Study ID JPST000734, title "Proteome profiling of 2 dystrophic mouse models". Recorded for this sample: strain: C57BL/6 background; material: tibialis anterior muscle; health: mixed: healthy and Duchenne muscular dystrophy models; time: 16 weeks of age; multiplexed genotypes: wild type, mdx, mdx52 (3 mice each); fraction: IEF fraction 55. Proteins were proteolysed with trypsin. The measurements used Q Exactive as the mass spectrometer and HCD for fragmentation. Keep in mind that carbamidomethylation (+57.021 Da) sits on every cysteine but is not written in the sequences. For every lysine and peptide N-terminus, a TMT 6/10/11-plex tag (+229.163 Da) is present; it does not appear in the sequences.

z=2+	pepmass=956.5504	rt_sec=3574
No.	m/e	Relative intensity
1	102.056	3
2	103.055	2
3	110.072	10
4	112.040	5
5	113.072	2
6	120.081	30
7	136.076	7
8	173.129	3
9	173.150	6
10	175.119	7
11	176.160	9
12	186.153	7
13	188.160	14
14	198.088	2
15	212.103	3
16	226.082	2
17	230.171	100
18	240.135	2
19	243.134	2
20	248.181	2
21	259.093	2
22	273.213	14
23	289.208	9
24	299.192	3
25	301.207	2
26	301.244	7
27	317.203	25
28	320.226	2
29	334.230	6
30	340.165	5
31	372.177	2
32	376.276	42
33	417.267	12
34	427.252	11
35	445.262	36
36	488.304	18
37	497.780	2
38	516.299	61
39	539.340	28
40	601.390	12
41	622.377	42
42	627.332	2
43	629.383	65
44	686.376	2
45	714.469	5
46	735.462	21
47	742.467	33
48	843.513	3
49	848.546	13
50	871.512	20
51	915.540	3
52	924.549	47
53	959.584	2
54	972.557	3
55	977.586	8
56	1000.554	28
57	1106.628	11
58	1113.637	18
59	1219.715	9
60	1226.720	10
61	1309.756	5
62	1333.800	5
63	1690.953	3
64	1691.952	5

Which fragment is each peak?
cleaved tag	230.171
b_4	629.383
b_3	516.299
p-64^2	924.549
y_3-64	622.377
y_1	376.276
b_2	445.262
b_5	742.467
y_2	539.340
b_7	1000.554
b_1	317.203
y_4-64	735.462
b_6	871.512
b_8	1113.637
a_3	488.304
y_5-64	848.546
a_4	601.390
a_2	417.267
b_2-18	427.252
y_7-64	1106.628
b_9	1226.720
a_1	289.208
y_8-64	1219.715
y_6-64	977.586
Y immonium	136.076
a_5	714.469
b_10-64	1309.756
a_7	972.557
a_6	843.513
E immonium	102.056
int(IEE)	372.177
int(EE)	259.093
y_3	686.376
int(IE)	243.134

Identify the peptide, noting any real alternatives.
{"SQALIEELLM(ox)YK": 0.99}

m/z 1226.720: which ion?
The ion observed at m/z 1226.720 is b_9. It represents the first 9 residues (SQALIEELL), charge 1+.

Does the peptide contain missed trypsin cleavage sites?
The peptide contains none.

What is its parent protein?
Regulation of nuclear pre-mRNA domain-containing protein 2 (Rprd2, Q6NXI6), residues 208 to 219.

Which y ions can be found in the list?
y1, y2 and y3.